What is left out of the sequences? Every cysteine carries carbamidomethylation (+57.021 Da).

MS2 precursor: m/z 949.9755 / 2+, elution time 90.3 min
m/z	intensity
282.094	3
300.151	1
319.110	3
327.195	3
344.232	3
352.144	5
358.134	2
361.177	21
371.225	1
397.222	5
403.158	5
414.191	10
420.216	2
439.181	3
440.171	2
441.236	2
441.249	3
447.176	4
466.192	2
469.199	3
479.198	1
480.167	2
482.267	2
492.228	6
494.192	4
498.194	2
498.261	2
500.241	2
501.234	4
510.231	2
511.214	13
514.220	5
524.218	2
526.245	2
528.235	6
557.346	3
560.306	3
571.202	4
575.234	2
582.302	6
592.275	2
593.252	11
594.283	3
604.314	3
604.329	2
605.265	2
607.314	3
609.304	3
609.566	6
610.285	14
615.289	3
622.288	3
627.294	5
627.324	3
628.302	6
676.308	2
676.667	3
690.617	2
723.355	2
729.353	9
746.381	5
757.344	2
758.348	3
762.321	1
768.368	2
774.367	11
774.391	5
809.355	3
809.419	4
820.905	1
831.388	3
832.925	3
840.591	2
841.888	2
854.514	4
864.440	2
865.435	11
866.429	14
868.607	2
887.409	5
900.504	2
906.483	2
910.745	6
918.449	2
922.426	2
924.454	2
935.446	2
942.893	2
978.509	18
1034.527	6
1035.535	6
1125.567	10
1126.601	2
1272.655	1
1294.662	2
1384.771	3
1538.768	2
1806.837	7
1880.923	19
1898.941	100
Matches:
* LGENNVFFLPYLMGER (very strong, 99%)
Formula: C88H131N21O24S | Precursor mass error: -1.7 ppm | Explained intensity: 50% | Cleavages seen: 11 of 15 | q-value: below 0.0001 | Measured neutral mass: 1897.936 Da
Fragment assignments:
y3: 361.177
y4: 492.228
y6: 768.368
y7: 865.435
y8: 978.509
y9: 1125.567
y10: 1272.655
b3: 300.151
b4: 414.191
b5: 528.235
b7: 774.367
b9: 1034.527
b11: 1294.662
b13: 1538.768
y10-NH3^2: 628.302
b5-H2O: 510.231
b5-NH3: 511.214
b6-H2O: 609.304
b6-NH3: 610.285
b7-NH3: 757.344
a5: 500.241
a7: 746.381
prec: 1898.941
internal ENN: 358.134
b9 iso1: 1035.535

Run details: The protease here was trypsin.